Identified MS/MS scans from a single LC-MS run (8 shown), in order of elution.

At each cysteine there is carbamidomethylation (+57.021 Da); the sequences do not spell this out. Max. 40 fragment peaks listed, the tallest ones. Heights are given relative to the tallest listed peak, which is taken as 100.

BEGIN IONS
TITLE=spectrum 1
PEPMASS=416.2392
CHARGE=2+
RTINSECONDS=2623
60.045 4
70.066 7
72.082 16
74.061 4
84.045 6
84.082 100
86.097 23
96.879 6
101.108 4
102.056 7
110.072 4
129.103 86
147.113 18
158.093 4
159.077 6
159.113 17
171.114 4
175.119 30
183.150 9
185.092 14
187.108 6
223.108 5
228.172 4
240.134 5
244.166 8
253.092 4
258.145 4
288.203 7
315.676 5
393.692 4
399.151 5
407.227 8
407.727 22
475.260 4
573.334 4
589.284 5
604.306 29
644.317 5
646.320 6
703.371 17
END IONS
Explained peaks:
ion	m/z
y1	175.119
y4	475.260
y5	604.306
y6	703.371
b2	228.172
y1-NH3	158.093
a1	101.108
precursor-H2O 2+	407.227
precursor-NH3 2+	407.727
immonium S	60.045
immonium V	72.082
immonium E-H2O	84.045
immonium K-NH3	84.082
immonium E	102.056
Peptide call: KVENVSR, high
Molecular formula: C34H62N12O12; From protein: Nucleolar protein 13 (NOP13, P53883); Precursor neutral mass: 830.464 Da

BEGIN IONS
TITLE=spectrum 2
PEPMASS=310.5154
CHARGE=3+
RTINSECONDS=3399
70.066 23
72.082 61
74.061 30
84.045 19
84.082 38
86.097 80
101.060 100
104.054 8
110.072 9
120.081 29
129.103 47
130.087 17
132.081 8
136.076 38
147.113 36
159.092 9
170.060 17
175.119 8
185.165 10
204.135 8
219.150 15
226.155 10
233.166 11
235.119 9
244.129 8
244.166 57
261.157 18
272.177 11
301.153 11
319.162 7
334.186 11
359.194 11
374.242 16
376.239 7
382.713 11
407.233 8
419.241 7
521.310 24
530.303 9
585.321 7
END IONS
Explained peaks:
ion	m/z
y1	147.113
y1 2+	74.061
y2	244.166
y3	359.194
y1-H2O	129.103
y1-NH3	130.087
y2-H2O	226.155
immonium P	70.066
immonium K-NH3	84.082
immonium L/I	86.097
Peptide call: TDKLLDPK, high
Molecular formula: C41H72N10O14; From protein: Protein KRI1 (KRI1, P42846); Precursor neutral mass: 928.524 Da

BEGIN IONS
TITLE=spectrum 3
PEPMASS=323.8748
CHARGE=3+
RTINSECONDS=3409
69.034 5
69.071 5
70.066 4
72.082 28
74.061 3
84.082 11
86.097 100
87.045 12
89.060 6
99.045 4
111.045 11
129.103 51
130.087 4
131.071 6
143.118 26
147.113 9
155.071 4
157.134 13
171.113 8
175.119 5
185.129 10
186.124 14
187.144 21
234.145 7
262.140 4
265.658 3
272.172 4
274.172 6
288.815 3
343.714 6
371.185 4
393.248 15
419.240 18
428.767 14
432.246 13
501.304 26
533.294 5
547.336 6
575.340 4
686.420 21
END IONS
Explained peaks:
ion	m/z
y1	147.113
y1 2+	74.061
y2	234.145
y5	501.304
y7	686.420
y7 2+	343.714
y8 2+	393.248
y9 2+	428.767
b2	185.129
y1-H2O	129.103
y1-NH3	130.087
a2	157.134
int(AV-CO)	143.118
int(AV)	171.113
int(GK)	186.124
immonium P	70.066
immonium V	72.082
immonium K-NH3	84.082
immonium L/I	86.097
Peptide call: IAVGKPGISK, very high
Molecular formula: C44H80N12O12; From protein: Nucleolar complex protein 14 (NOP14, Q99207); Precursor neutral mass: 968.603 Da

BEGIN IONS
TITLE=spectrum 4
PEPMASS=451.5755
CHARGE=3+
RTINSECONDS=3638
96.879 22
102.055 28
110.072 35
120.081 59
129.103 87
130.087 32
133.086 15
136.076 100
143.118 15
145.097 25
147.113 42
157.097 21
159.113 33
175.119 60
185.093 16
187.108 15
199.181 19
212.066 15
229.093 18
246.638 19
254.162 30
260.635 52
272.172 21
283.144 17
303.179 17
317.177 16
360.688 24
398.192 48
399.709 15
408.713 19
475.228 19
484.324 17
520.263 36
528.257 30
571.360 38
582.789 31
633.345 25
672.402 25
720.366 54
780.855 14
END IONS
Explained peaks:
ion	m/z
y1	147.113
y6	720.366
y6 2+	360.688
b2	254.162
b4	520.263
b4 2+	260.635
b5	633.345
b5 2+	317.177
y1-H2O	129.103
y1-NH3	130.087
y7-NH3 2+	408.713
b3-H2O 2+	187.108
immonium E	102.055
immonium H	110.072
immonium F	120.081
Peptide call: RPHELPNTNFK, high
Molecular formula: C60H93N19O17; From protein: Chromatin structure-remodeling complex protein RSC58 (RSC58, Q07979); Precursor neutral mass: 1351.705 Da

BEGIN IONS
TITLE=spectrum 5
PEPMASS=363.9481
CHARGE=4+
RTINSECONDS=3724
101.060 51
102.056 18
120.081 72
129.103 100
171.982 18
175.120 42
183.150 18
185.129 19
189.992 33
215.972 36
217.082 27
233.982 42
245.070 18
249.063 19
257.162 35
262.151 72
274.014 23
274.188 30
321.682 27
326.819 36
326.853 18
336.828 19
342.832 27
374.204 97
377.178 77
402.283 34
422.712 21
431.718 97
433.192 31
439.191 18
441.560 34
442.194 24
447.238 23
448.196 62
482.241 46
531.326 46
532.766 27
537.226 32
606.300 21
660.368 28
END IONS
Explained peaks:
ion	m/z
y1	175.120
y2	274.188
y3	402.283
y4	531.326
y5	660.368
y6 2+	374.204
y7 2+	431.718
y8 2+	482.241
y9 2+	532.766
y10 2+	606.300
y11 3+	447.238
y2-NH3	257.162
y5-H2O 2+	321.682
y7-H2O 2+	422.712
int(TD)	217.082
immonium E	102.056
immonium F	120.081
Peptide call: LKFTTDSEEKVR, very high
Molecular formula: C63H105N17O22; From protein: 5'-3' exoribonuclease 1 (XRN1, P22147); Precursor neutral mass: 1451.763 Da

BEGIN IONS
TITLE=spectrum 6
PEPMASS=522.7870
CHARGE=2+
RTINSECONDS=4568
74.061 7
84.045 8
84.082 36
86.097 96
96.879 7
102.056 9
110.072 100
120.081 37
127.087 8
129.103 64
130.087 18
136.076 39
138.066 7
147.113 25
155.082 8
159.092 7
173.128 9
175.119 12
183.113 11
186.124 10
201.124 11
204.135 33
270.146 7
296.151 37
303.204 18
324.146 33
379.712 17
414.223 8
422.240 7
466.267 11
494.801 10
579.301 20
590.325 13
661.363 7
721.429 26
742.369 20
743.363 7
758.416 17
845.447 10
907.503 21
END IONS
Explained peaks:
ion	m/z
y1	147.113
y2	204.135
y3	303.204
y4	466.267
y7	721.429
y8	907.503
b2	324.146
b5	579.301
b6	742.369
y1-H2O	129.103
y1-NH3	130.087
y2-H2O	186.124
a2	296.151
immonium K-NH3	84.082
immonium L/I	86.097
immonium H	110.072
immonium Y	136.076
immonium W	159.092
Peptide call: HWAAIYVGK, very high
Molecular formula: C51H73N13O11; From protein: Phenylalanine--tRNA ligase beta subunit (FRS1, P15624); Precursor neutral mass: 1043.559 Da

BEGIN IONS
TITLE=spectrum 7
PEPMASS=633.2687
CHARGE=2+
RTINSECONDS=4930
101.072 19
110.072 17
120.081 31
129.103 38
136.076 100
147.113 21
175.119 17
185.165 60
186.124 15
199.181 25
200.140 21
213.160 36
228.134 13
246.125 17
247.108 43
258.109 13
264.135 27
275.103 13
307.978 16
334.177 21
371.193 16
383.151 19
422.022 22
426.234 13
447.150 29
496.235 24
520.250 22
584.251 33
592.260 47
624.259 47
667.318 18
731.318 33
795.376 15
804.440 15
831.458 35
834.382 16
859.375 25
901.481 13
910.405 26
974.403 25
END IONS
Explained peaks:
ion	m/z
y1	175.119
y4	584.251
y5	731.318
y7	859.375
y8	974.403
y4-CH4SO	520.250
y5-CH4SO	667.318
y7-CH4SO	795.376
y8-CH4SO	910.405
b2-NH3	275.103
b4-NH3	447.150
a1	101.072
a2	264.135
precursor-H2O 2+	624.259
immonium F	120.081
immonium Y	136.076
Peptide call: QYDGAFFM[Oxidation]DR, very high
Molecular formula: C56H76N14O18S; From protein: Serine/arginine (SR)-type shuttling mRNA binding protein HRB1 (HRB1, P38922); Precursor neutral mass: 1264.523 Da

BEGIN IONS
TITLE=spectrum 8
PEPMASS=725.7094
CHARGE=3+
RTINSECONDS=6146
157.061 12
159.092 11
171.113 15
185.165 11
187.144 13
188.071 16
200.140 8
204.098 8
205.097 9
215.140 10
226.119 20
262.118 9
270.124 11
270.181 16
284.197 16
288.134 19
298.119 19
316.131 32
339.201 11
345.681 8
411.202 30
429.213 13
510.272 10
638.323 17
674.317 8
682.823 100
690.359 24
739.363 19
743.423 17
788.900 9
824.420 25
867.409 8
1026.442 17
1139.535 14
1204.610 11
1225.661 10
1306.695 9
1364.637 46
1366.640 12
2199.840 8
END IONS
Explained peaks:
ion	m/z
y6	638.323
y9	1026.442
y10	1139.535
y12	1364.637
y12 2+	682.823
y13 2+	739.363
y14 2+	788.900
y15 2+	824.420
b2	316.131
b3	429.213
y12-NH3 2+	674.317
b2-H2O	298.119
b3-H2O	411.202
b4-H2O	510.272
a2	288.134
int(VA)	171.113
int(PQ)	226.119
int(VAV)	270.181
int(LVA)	284.197
int(LPQ)	339.201
immonium W	159.092
Peptide call: EWLVAVLPQICNNPAGHEK, very high
Molecular formula: C97H151N27O28S; From protein: Importin beta-like protein KAP122 (KAP122, P32767); Precursor neutral mass: 2174.106 Da

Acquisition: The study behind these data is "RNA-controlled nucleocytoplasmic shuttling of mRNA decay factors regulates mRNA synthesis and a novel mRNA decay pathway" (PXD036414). Source organism: Saccharomyces cerevisiae. The study asks how nucleocytoplasmic shuttling of the yeast mRNA decay factor Xrn1, imported by the karyopherin Kap120 through two nuclear localization sequences, controls mRNA synthesis and decay. Proteomics runs profile the interactome of FLAG-tagged Xrn1 purified from yeast. Conditions of this sample: treatment: anti-FLAG pull-down (bait Xrn1-FLAG); extract: SDS-PAGE in-gel tryptic digest. Digestion protease: trypsin. The spectra come from Q Exactive, and fragmentation was by HCD.